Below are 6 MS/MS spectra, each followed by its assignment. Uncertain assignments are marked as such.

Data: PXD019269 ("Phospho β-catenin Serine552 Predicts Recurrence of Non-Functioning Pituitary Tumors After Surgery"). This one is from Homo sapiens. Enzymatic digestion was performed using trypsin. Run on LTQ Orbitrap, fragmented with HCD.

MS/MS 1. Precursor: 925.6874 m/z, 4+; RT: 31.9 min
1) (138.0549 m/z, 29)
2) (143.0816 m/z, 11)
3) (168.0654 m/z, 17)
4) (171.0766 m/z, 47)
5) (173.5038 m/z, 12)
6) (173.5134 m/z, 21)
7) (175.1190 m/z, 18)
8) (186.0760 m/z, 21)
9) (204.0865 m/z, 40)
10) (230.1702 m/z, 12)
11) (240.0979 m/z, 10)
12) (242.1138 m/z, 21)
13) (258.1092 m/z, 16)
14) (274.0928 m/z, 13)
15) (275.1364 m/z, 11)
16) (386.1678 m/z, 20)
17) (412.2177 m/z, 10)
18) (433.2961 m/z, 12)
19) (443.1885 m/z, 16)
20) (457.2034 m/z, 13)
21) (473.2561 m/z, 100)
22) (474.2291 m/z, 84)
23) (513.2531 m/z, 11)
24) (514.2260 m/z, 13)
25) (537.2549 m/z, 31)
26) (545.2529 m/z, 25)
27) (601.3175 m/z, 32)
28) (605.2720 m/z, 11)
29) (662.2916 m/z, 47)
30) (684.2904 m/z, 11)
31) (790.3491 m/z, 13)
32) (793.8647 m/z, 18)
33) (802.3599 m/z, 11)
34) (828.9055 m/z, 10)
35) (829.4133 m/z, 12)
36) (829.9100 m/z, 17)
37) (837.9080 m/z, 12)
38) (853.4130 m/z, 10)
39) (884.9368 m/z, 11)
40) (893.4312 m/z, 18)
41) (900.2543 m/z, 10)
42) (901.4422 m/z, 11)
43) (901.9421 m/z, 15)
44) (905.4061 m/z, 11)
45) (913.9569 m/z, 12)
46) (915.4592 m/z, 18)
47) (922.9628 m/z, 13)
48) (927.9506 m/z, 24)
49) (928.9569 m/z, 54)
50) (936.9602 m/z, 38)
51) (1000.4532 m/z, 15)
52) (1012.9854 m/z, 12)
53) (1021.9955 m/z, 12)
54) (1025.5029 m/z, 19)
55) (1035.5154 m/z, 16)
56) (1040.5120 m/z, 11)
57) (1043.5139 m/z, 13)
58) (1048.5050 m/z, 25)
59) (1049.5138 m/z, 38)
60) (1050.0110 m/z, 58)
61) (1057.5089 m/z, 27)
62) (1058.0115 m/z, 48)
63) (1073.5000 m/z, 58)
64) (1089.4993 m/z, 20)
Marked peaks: 473.26 is b(3) | 662.29 is y(6) | 601.32 is b(5) | 1057.51 is y(10) | 175.12 is y(1) | 790.35 is y(7) | 230.17 is intact tag | 605.27 is y(5) | 513.25 is b(4)-NH3
Plausible peptides: {"[TMT6plex]-GAN[Deamidated]GAPGNDGAK[TMT6plex]GDAGAPGAPGS[Phospho]QGAPGLQGM[Oxidation]PGER": "uncertain", "[TMT6plex]-GANGAPGNDGAK[TMT6plex]GDAGAPGAPGS[Phospho]QGAPGLQGMP[Oxidation]GER as its M+1 isotope": "outside chance"}
Neutral mass: 3698.720 Da

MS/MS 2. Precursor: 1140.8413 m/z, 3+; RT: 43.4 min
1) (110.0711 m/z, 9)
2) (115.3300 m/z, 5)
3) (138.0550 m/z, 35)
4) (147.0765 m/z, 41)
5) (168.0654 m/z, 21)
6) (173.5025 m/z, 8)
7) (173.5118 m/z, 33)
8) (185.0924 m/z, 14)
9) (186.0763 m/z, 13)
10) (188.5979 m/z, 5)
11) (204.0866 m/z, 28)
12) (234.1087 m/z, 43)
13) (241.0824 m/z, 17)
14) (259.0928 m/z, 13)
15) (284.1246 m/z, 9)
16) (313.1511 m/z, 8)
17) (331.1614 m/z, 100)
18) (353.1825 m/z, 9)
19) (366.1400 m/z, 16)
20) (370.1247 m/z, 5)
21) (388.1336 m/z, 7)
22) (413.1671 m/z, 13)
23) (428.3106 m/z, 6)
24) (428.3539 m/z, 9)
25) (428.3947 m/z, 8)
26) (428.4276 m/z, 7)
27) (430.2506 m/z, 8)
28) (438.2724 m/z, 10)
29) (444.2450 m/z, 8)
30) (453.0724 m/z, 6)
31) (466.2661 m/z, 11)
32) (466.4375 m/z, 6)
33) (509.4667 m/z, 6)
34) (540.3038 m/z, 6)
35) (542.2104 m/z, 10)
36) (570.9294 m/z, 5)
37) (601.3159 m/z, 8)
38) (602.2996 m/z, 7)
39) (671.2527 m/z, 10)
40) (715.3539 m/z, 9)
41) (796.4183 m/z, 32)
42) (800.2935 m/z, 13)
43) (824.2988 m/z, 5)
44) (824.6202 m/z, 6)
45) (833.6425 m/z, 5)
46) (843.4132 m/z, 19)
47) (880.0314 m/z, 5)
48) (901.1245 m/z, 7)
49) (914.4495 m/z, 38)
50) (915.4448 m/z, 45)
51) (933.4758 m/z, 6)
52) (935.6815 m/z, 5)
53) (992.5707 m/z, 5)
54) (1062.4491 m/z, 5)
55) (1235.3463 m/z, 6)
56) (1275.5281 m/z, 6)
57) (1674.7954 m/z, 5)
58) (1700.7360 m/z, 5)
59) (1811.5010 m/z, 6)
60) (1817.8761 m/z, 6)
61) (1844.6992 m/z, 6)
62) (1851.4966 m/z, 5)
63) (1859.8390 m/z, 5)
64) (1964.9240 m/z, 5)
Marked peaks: 331.16 is y(3) | 234.11 is y(2) | 147.08 is y(1) | 914.45 is b(7) | 796.42 is y(8) | 843.41 is b(6) | 413.17 is int(PGEE) | 466.27 is int(PPASL) | 542.21 is int(PGEEE) | 671.25 is int(PGEEEE) | 353.18 is int(PPAS) | 284.12 is int(PGE) | 110.07 is imm(H) | 715.35 is b(5) | 430.25 is b(2) | 444.25 is y(4) | 601.32 is b(4) | 313.15 is y(3)-H2O | 388.13 is int(EEE) | 933.48 is y(9) | 370.12 is int(EEE-H2O)
Plausible peptides: {"[TMT6plex]-AEGNNQAPGEEEEEEEEATNTHPPASLPSQ": "probable"}
Calculated mass: 3419.5076 Da
Precursor error: -1.6 ppm
Source protein: Chromogranin-A (CHGA, P10645)
Neutral mass: 3419.502 Da
Stretches of unproven order: A1-E2, G3-N4, P8-T21, P23-S26

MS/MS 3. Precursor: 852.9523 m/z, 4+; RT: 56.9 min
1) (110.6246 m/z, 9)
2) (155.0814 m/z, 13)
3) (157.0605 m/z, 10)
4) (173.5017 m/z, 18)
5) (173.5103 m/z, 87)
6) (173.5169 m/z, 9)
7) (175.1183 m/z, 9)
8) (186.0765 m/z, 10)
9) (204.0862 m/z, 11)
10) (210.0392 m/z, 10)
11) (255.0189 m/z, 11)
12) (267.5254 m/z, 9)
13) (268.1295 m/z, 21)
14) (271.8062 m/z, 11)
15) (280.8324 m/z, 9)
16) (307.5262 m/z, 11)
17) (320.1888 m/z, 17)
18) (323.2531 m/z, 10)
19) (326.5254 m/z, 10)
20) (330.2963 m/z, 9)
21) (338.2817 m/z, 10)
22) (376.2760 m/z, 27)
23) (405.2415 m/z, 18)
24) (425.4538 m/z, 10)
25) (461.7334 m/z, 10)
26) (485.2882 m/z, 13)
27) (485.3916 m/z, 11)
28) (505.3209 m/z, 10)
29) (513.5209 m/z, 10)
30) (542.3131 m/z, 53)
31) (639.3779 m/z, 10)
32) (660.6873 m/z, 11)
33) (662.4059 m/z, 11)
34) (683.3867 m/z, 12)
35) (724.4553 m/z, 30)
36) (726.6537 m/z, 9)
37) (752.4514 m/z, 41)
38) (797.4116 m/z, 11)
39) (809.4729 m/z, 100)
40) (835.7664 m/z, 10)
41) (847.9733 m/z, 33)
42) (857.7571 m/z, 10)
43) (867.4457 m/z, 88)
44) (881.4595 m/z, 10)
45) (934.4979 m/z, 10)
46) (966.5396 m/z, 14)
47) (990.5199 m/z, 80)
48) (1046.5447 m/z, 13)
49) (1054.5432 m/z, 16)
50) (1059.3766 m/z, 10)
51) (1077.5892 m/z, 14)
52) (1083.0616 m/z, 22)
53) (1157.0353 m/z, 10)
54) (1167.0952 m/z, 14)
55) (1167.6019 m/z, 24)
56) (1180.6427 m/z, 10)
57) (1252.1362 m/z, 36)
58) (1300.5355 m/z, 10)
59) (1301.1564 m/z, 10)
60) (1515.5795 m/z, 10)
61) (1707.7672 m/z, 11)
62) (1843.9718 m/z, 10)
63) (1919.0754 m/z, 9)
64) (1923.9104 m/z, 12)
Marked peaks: 809.47 is b(7) | 867.45 is y(26)^3 | 990.52 is y(19)^2 | 542.31 is b(4) | 752.45 is b(6) | 1252.14 is y(25)^2 | 847.97 is y(16)^2 | 724.46 is a(6) | 1167.60 is y(23)^2 M+1 | 1083.06 is y(21)^2 | 268.13 is int(GPP[Oxidation]) | 1054.54 is y(20)^2 | 966.54 is y(10) | 1167.10 is y(23)^2 | 155.08 is int(GP) | 485.29 is b(3) | 683.39 is y(7) | 797.41 is y(24)^3 | 660.69 is y(19)^3 | 175.12 is y(1)
Plausible peptides: {"[TMT6plex]-GPTGPIGPP[Oxidation]GPAGQP[Oxidation]GDK[TMT6plex]GEGGAP[Oxidation]GLP[Oxidation]GIAGPR": "outside chance"}
Neutral mass: 3407.780 Da

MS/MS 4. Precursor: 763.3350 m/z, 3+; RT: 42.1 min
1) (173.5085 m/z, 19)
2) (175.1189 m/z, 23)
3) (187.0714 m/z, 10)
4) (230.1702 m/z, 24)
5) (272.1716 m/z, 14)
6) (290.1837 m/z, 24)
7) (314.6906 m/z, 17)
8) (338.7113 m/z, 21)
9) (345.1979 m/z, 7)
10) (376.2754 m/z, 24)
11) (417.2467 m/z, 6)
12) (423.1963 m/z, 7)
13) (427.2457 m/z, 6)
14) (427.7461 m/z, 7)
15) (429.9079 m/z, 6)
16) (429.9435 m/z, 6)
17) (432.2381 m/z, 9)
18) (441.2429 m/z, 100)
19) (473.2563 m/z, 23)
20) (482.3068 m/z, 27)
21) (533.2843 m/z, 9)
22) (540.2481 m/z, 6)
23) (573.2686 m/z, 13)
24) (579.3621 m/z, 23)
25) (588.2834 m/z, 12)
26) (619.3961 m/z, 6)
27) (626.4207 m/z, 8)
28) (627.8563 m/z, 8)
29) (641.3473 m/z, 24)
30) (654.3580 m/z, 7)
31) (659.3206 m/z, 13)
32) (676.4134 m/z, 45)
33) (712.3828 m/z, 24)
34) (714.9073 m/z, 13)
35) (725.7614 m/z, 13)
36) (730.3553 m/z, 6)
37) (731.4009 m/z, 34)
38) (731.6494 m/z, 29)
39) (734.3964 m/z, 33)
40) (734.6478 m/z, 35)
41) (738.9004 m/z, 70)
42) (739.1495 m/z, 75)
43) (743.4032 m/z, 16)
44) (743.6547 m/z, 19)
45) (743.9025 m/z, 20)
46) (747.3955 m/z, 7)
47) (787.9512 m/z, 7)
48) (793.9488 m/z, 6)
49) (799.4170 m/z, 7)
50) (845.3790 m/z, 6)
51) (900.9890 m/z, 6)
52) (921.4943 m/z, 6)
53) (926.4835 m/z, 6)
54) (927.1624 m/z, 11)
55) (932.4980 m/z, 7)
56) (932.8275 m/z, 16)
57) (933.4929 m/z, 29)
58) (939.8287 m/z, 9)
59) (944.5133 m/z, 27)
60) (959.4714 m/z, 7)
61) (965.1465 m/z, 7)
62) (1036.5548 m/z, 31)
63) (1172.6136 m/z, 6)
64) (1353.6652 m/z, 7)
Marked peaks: 676.41 is y(6) | 482.31 is y(4) | 712.38 is b(5) | 230.17 is intact tag | 290.18 is y(5)^2 | 641.35 is b(4) | 175.12 is y(1) | 473.26 is b(2) | 579.36 is y(5) | 338.71 is y(6)^2 | 272.17 is y(2) | 345.20 is b(1) | 799.42 is b(6)
Plausible peptides: {"[TMT6plex]-DQPAASGDS[Phospho]DDDEPPPLPR": "probable", "[TMT6plex]-DQPAAS[Phospho]GDSDDDEPPPLPR": "outside chance"}
The site of the modification is ambiguous.
Calculated mass: 2286.9845 Da
Precursor error: -0.6 ppm
Source protein: Membrane-associated progesterone receptor component 1 (PGRMC1, O00264)
Neutral mass: 2286.983 Da
Stretches of unproven order: P3-A4, G7-E13, P16-L17

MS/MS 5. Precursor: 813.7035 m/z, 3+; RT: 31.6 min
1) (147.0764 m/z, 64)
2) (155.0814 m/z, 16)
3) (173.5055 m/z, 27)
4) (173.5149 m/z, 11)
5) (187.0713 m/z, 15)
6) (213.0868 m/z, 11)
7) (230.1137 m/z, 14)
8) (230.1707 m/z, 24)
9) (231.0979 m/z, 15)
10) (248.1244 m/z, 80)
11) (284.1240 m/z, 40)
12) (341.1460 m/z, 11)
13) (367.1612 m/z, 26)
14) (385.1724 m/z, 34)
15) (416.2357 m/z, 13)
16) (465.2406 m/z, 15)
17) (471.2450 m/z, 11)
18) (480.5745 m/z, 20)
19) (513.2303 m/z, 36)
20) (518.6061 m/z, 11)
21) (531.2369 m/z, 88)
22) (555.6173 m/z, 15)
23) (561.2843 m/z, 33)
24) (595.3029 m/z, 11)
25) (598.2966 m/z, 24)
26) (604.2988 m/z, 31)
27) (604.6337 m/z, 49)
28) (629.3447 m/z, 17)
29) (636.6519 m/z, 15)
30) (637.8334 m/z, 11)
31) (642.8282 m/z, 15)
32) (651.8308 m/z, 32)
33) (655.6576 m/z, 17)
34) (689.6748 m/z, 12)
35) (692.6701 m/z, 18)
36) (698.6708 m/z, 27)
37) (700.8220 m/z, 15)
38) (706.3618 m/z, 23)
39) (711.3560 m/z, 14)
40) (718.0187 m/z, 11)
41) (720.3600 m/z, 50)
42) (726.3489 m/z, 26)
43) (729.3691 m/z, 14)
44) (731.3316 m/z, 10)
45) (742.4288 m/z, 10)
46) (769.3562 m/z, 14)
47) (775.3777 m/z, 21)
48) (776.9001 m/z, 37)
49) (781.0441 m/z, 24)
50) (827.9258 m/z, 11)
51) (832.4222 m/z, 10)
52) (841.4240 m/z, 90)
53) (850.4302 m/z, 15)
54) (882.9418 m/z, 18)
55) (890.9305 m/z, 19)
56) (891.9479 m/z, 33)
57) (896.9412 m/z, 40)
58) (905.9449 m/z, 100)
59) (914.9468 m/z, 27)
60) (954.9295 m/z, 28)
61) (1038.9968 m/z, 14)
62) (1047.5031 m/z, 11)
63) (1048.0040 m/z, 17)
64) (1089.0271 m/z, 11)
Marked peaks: 905.94 is b(12)-H3PO4^2 | 841.42 is b(11)-H3PO4^2 | 531.24 is y(5) | 248.12 is y(2) | 147.08 is y(1) | 720.36 is b(9)-H3PO4^2 | 284.12 is int(EPG) | 776.90 is b(10)-H3PO4^2 | 513.23 is y(5)-H2O | 385.17 is int(PGET) | 651.83 is b(8)-H3PO4^2 | 954.93 is b(12)^2 | 230.17 is intact tag | 781.04 is prec-H3PO4^3 | 1048.00 is b(15)-H3PO4^2 M+1 | 155.08 is int(PG) | 700.82 is b(8)^2 | 231.10 is y(2)-NH3 | 187.07 is int(GE) | 769.36 is b(9)^2 | 230.11 is y(2)-H2O | 416.24 is b(2) | 827.93 is y(12)^2 | 1047.50 is b(15)-H3PO4^2
Plausible peptides: {"[TMT6plex]-GEDS[Phospho]SEEK[TMT6plex]HLEEPGETQ": "uncertain", "[TMT6plex]-GEDSS[Phospho]EEK[TMT6plex]HLEEPGETQ": "uncertain"}
The site of the modification is ambiguous.
Source protein: Secretogranin-1 (CHGB, P05060)
Neutral mass: 2438.089 Da

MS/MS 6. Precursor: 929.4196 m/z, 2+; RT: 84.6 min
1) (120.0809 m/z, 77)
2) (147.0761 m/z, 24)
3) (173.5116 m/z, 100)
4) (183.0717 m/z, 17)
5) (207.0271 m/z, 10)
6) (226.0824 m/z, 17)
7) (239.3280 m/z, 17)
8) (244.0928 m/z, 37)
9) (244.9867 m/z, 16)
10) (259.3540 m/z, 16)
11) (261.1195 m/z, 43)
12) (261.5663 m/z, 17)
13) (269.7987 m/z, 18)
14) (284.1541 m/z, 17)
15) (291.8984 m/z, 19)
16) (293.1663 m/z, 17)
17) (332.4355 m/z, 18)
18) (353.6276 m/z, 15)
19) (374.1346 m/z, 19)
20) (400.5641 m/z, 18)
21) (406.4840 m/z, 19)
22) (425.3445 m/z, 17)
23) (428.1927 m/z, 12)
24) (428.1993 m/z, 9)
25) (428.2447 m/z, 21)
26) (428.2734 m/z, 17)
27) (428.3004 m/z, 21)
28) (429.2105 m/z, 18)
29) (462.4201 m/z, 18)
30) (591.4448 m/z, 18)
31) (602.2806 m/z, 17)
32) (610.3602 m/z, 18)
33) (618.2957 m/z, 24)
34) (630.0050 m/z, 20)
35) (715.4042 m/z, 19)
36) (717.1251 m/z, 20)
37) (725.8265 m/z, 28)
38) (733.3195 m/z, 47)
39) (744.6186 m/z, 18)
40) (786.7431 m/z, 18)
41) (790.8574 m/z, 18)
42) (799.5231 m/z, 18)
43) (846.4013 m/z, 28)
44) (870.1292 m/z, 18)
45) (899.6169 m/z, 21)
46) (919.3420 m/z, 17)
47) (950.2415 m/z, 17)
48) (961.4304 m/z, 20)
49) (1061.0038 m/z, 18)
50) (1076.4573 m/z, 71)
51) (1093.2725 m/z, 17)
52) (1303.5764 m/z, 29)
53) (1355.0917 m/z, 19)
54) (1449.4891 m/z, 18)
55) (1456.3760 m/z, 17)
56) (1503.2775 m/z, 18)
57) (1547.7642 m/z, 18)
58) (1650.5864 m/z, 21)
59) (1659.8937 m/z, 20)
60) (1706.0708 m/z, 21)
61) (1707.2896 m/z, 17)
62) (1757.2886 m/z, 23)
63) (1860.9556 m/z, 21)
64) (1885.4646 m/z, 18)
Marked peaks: 120.08 is imm(F) | 1076.46 is b(8) | 733.32 is b(5) | 261.12 is y(2) | 244.09 is y(2)-NH3 | 1303.58 is b(10) | 846.40 is b(6) | 147.08 is y(1) | 618.30 is b(4) | 961.43 is b(7)
Plausible peptides: {"[TMT6plex]-DASDDLDDLNFFNQ": "secure"}
Calculated mass: 1856.8267 Da
Precursor error: -1.1 ppm
Source protein: Eukaryotic translation initiation factor 2 subunit 2 (EIF2S2, P20042)
Neutral mass: 1856.825 Da
Stretches of unproven order: D1-D4, L9-N10